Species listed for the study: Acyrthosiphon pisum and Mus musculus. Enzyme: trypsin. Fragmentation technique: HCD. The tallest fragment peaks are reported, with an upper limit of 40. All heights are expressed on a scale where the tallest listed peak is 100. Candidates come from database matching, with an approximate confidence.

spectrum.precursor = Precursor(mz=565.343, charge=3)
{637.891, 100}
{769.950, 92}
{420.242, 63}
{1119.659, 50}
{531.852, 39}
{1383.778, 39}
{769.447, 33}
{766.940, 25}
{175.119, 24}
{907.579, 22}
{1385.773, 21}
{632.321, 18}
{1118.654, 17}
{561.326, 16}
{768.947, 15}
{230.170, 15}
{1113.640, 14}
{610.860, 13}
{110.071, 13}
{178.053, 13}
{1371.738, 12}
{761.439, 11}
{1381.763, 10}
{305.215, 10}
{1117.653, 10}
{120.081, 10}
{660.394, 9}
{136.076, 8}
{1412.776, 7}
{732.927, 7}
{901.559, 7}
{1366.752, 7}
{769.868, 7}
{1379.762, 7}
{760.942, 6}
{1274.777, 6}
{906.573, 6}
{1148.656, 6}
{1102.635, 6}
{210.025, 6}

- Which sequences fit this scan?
  (tmtpro)-DPDGK(tmtpro)VVLSR (secure)

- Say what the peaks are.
  637.891 → y9++
420.242 → b1
531.852 → y7++
175.119 → y1
632.321 → b3
561.326 → b5++
610.860 → b6++
305.215 → tag ion
660.394 → b7++
1274.777 → y9